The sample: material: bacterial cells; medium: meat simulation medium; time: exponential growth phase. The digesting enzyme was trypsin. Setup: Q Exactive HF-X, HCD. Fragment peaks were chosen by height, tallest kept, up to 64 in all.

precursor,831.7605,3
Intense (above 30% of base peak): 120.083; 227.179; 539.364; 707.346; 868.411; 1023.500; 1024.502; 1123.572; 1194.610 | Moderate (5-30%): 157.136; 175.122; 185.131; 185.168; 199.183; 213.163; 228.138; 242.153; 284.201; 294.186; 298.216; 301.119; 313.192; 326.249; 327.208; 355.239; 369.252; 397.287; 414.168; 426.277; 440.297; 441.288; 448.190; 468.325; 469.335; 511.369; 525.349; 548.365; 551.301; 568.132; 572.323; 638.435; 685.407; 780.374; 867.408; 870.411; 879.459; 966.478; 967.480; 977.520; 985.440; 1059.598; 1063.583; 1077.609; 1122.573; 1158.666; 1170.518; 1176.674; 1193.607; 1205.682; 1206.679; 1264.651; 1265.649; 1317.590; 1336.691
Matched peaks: y2 +FK at 294.186, y6 at 707.346, y7 +Y at 870.411, y8 +D at 985.440, y10 +GQ at 1170.518, y11 +F at 1317.590, b2 +II at 227.179, b3 +A at 298.216, b5 +IH at 548.365, b10 at 1077.609, b11 +V at 1176.674, b10-18 at 1059.598, b11-18 at 1158.666, a2 at 199.183, int(GQD) at 301.119, int(PSND) at 414.168, int(FGQD) at 448.190, F immonium at 120.083
Suggested sequence: IIAIHPETTTVFGQDYPSNDFK
Conf.: 90%
Other possibilities: none
Theoretical neutral mass: 2492.2224 Da | Intensity explained: 27% | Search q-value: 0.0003 | Source protein: Alpha-keto-acid decarboxylase (CNY62_05050, A0A1D2L4T6) | Residues: 298-319 | Protein's organism: Brochothrix thermosphacta
Probable co-eluting peptide: LLVAAAVGVSNDTFQR [z=2] - y1 at 175.122, b3 at 326.249, b4 at 397.287, b5 at 468.325, b6 at 539.364, y4 at 551.301, b7 at 638.435, y6 at 780.374, y7 at 867.408, y8 at 966.478, y9 at 1023.500, y10 at 1122.573, y11 at 1193.607, y12 at 1264.651